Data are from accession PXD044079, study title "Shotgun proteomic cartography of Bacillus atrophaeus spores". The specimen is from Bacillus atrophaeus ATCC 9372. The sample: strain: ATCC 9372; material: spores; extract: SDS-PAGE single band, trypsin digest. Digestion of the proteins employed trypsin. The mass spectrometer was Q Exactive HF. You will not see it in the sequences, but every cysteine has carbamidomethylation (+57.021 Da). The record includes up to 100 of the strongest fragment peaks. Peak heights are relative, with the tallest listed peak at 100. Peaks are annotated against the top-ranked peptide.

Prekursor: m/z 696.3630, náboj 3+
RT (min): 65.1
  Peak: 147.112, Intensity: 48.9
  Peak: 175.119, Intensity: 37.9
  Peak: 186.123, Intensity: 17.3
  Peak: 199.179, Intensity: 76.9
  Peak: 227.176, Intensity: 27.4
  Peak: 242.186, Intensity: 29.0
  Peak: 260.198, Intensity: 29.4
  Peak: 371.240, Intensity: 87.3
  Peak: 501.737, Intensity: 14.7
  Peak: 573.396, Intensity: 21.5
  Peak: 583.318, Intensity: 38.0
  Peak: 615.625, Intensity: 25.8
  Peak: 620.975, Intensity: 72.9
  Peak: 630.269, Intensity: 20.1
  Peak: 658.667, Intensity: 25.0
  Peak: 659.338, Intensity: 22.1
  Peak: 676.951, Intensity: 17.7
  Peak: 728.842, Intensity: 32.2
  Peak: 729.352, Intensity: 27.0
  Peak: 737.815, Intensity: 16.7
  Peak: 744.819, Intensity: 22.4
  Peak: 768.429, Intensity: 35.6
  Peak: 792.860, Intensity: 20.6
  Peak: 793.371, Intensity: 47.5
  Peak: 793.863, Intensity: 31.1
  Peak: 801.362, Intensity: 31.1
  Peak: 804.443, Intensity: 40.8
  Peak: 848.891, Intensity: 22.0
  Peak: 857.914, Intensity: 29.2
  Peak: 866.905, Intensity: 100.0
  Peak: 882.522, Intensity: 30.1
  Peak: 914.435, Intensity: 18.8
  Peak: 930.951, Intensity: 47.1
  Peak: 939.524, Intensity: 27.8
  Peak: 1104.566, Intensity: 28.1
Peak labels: 147.112 [y1 +K], 260.198 [y2 +I], 573.396 [y5 +SLL], 939.524 [y9], 728.842 [y13^2], 793.371 [y14^2 +E], 866.905 [y15^2 +F], 930.951 [y16^2 +K], 620.975 [y16^3], 658.667 [y17^3 +L], 227.176 [b2 +IL], 801.362 [b14^2], 857.914 [b15^2 +L], 914.435 [b16^2 +L], 242.186 [y2-H2O], 792.860 [b14-NH3^2], 848.891 [b15-H2O^2], 199.179 [a2]
Peptide candidates:
* ILKFEGCYHGHGDSLLIK (high)
Mods: only the fixed ones
Elemental formula: C95H147N25O26S
Precursor mass error: +0.1 ppm
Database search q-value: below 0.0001
Species: Bacillus atrophaeus
Measured neutral mass: 2086.067 Da
Order taken from the database: G6-H9, G10-D13